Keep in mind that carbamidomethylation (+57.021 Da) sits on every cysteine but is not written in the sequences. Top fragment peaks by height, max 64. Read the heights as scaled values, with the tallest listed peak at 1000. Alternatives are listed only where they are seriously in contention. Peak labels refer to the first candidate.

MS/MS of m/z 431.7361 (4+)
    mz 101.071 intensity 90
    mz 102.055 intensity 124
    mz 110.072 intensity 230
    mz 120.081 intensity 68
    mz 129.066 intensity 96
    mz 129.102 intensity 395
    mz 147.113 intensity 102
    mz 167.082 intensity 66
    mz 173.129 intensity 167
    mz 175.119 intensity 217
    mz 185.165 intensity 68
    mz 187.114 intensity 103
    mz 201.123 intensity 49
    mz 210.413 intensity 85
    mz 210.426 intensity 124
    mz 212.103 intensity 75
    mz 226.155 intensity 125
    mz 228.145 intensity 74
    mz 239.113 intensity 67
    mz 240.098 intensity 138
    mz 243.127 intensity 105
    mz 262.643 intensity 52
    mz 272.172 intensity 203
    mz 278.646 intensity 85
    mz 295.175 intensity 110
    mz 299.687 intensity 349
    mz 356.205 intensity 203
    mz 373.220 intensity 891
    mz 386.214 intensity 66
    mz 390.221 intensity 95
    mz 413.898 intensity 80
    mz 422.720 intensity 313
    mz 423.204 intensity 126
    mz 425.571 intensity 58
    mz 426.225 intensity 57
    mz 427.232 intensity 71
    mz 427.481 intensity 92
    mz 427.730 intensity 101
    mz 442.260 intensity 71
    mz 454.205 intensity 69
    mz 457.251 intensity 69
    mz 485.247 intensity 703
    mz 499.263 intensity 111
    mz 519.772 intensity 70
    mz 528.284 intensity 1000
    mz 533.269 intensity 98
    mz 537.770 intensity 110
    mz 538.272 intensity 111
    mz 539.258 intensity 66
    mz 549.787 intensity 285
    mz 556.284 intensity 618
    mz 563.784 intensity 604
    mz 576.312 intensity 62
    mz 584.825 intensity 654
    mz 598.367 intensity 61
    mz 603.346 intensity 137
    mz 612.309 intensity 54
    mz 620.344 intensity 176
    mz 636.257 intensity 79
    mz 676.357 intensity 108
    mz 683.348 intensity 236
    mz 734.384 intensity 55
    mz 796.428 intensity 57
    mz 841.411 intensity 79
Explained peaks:
imm. Q 101.071
imm. E 102.055
y1 175.119
y3^2 187.114
int PK 226.155
b2 228.145
b4^2 243.127
b5^2 278.646
y7^3 295.175
y5^2 299.687
b3 356.205
y3 373.220
y10^3 390.221
y11^3 413.898
precursor-H2O^4 427.232
precursor-NH3^4 427.481
precursor-NH3^4 13C 427.730
y7^2 442.260
a4 457.251
b4 485.247
b9^2 499.263
y9-NH3^2 519.772
y9^2 528.284
b5-H2O 538.272
b5-NH3 539.258
b5 556.284
b10^2 563.784
y10-NH3^2 576.312
y10^2 584.825
y5 598.367
b11^2 612.309
y11^2 620.344
b12^2 676.357
b8 841.411
Candidate: RAQEALGDREPKPTR, probability 99%
Mods: none
Formula: C71H122N26O24
Theoretical neutral mass: 1722.9125 Da
Error: +1.6 ppm
Backbone bonds with an ion: 11 of 14
Taxon: Homo sapiens
Residues the ladder does not order: R1-A2, G7-D8, P13-T14

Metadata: This sample is of Homo sapiens origin. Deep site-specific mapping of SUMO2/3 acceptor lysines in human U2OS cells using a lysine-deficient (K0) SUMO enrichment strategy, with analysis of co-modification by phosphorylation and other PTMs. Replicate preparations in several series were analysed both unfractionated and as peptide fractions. The sample: strain: U2OS; material: cells; method: Q Exactive HF; fraction: F3. Protease for the digest: trypsin. Ions fragmented via HCD.